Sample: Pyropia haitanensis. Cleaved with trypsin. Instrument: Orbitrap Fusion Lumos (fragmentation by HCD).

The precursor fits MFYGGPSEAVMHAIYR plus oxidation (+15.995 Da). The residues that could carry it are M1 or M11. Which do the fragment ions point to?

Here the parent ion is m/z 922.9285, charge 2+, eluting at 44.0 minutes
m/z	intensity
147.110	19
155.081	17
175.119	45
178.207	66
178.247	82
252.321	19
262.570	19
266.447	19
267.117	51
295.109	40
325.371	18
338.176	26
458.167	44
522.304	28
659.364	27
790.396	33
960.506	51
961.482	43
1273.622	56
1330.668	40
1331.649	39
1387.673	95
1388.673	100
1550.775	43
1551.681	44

Agreement with y8+ at 960.506, y11+ at 1273.622 and y13+ at 1387.673 is found for M1 but not for M11. The modification sits at M1, so the peptide is M[+15.9949]FYGGPSEAVMHAIYR.

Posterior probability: 0.99
Peaks accounted for: 175.12 [y1+] | 338.18 [y2+] | 522.30 [y4+] | 659.36 [y5+] | 790.40 [y6+] | 960.51 [y8+] | 1273.62 [y11+] | 1330.67 [y12+] | 1387.67 [y13+] | 295.11 [b2+] | 458.17 [b3+] | 267.12 [a2+] | 155.08 [GP internal] | 1388.67 [y13+ 13C]